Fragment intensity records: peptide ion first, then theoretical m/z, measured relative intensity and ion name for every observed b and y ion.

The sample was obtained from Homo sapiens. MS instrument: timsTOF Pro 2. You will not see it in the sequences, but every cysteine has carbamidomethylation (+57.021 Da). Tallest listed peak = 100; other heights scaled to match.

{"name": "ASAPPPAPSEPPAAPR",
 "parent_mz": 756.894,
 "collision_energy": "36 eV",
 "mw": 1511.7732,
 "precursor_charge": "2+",
 "ions": [[272.172,100.0,"y_2+"],[327.166,79.2,"b_4+"],[343.209,97.9,"y_3+"],[424.219,89.6,"b_5+"],[592.309,95.8,"b_7+"],[608.352,52.1,"y_6+"],[689.362,22.9,"b_8+"],[824.426,45.8,"y_8+"],[921.479,66.7,"y_9+"],[1089.569,89.6,"y_11+"],[1170.579,31.2,"b_13+"],[1186.621,20.8,"y_12+"]]}

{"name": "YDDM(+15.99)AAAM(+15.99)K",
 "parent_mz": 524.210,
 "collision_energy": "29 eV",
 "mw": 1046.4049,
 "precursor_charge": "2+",
 "ions": [[279.098,73.7,"b_2+"],[294.148,30.0,"y_2+"],[365.185,86.2,"y_3+"],[394.124,68.8,"b_3+"],[436.222,86.2,"y_4+"],[507.260,100.0,"y_5+"],[612.197,30.0,"b_5+"],[654.295,13.7,"y_6+"],[683.234,26.2,"b_6+"],[754.271,45.0,"b_7+"],[769.322,90.0,"y_7+"],[884.349,61.2,"y_8+"]]}

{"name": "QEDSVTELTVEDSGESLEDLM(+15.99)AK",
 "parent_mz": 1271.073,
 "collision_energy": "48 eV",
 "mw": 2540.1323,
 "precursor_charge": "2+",
 "ions": [[365.185,22.6,"y_3+"],[559.236,50.9,"b_5+"],[593.296,98.1,"y_5+"],[722.339,69.8,"y_6+"],[789.326,43.4,"b_7+"],[835.423,41.5,"y_7+"],[902.410,83.0,"b_8+"],[922.455,100.0,"y_8+"],[1003.458,43.4,"b_9+"],[1051.498,45.3,"y_9+"],[1108.519,41.5,"y_10+"],[1231.569,18.9,"b_11+"],[1433.628,18.9,"b_13+"],[1538.689,18.9,"y_14+"]]}

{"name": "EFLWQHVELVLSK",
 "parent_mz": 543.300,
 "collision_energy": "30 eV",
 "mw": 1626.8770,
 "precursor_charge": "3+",
 "ions": [[234.145,45.3,"y_2+"],[277.118,44.3,"b_2+"],[347.229,22.6,"y_3+"],[446.297,22.6,"y_4+"],[462.779,100.0,"y_8++"],[526.809,44.3,"y_9++"],[559.381,32.1,"y_5+"],[619.848,53.8,"y_10++"],[676.390,48.1,"y_11++"],[688.424,87.7,"y_6+"],[749.924,37.7,"y_12++"],[787.492,34.9,"y_7+"],[924.551,46.2,"y_8+"],[1052.610,34.9,"y_9+"]]}

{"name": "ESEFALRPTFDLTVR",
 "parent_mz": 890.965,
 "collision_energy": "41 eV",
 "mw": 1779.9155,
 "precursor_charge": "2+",
 "ions": [[488.319,100.0,"y_4+"],[493.193,35.3,"b_4+"],[603.346,70.6,"y_5+"],[750.414,82.4,"y_6+"],[948.515,61.8,"y_8+"],[1293.611,29.4,"b_11+"]]}

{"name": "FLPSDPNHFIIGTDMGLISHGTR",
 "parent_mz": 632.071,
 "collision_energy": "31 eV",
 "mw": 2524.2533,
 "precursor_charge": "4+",
 "ions": [[235.627,55.2,"y_4++"],[261.160,41.9,"b_2+"],[333.188,26.7,"y_3+"],[392.227,24.8,"y_7++"],[454.717,48.6,"b_8++"],[470.247,25.7,"y_4+"],[486.258,62.8,"y_9++"],[528.251,21.9,"b_9++"],[543.772,73.3,"y_10++"],[557.279,89.5,"y_5+"],[594.296,51.4,"y_11++"],[622.806,45.7,"y_12++"],[670.363,100.0,"y_6+"],[735.890,46.7,"y_14++"],[783.447,10.5,"y_7+"],[809.424,55.2,"y_15++"],[840.469,32.4,"y_8+"],[908.426,21.9,"b_8+"],[971.509,43.8,"y_9+"],[983.502,9.5,"y_18++"],[1086.536,23.8,"y_10+"],[1244.605,10.5,"y_12+"]]}

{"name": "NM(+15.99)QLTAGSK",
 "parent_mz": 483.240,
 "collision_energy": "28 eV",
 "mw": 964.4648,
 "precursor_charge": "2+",
 "ions": [[234.145,33.6,"y_2+"],[291.166,56.3,"y_3+"],[362.203,45.5,"y_4+"],[390.144,22.7,"b_3+"],[463.251,100.0,"y_5+"],[503.228,35.4,"b_4+"],[576.335,55.5,"y_6+"],[704.394,46.4,"y_7+"]]}

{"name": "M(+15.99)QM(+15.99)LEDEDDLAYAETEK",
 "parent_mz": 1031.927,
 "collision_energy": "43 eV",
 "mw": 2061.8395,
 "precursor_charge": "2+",
 "ions": [[377.203,100.0,"y_3+"],[423.137,34.1,"b_3+"],[506.246,58.0,"y_4+"],[536.221,28.4,"b_4+"],[577.283,53.4,"y_5+"],[665.263,55.7,"b_5+"],[740.346,11.4,"y_6+"],[780.290,48.9,"b_6+"],[811.383,48.9,"y_7+"],[924.467,31.8,"y_8+"],[1323.508,23.9,"b_11+"]]}

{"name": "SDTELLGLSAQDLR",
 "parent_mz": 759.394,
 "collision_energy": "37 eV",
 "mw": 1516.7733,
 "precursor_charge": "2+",
 "ions": [[288.203,20.5,"y_2+"],[304.114,20.8,"b_3+"],[403.230,45.6,"y_3+"],[433.157,95.0,"b_4+"],[531.289,13.9,"y_4+"],[546.241,90.3,"b_5+"],[602.326,32.8,"y_5+"],[659.325,19.3,"b_6+"],[689.358,54.1,"y_6+"],[716.346,10.0,"b_7+"],[802.442,32.4,"y_7+"],[829.430,17.8,"b_8+"],[859.463,100.0,"y_8+"],[916.462,14.3,"b_9+"],[972.547,62.9,"y_9+"],[1085.631,15.4,"y_10+"]]}

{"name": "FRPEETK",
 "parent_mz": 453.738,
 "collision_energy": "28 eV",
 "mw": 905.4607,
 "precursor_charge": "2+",
 "ions": [[248.160,38.0,"y_2+"],[304.177,16.1,"b_2+"],[377.203,13.9,"y_3+"],[401.230,13.0,"b_3+"],[506.246,11.4,"y_4+"],[530.272,46.0,"b_4+"],[603.298,29.3,"y_5+"],[659.315,100.0,"b_5+"],[759.400,3.1,"y_6+"],[760.362,46.3,"b_6+"]]}

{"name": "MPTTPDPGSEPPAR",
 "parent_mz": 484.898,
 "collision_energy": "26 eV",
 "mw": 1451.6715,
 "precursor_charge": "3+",
 "ions": [[343.209,67.6,"y_3+"],[463.222,100.0,"y_9++"],[562.273,56.3,"y_11++"],[612.796,71.8,"y_12++"],[643.276,36.6,"b_6+"],[661.323,100.0,"y_13++"]]}

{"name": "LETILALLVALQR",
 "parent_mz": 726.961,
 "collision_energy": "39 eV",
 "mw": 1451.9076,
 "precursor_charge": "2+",
 "ions": [[457.266,83.9,"b_4+"],[487.299,100.0,"y_4+"],[586.367,23.2,"y_5+"],[699.451,21.4,"y_6+"],[812.535,42.8,"y_7+"],[883.572,19.6,"y_8+"],[996.656,23.2,"y_9+"]]}

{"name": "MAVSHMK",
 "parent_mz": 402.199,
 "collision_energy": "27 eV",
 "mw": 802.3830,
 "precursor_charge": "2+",
 "ions": [[415.212,76.8,"y_3+"],[502.244,81.2,"y_4+"],[526.244,66.7,"b_5+"],[601.313,97.1,"y_5+"],[672.350,100.0,"y_6+"]]}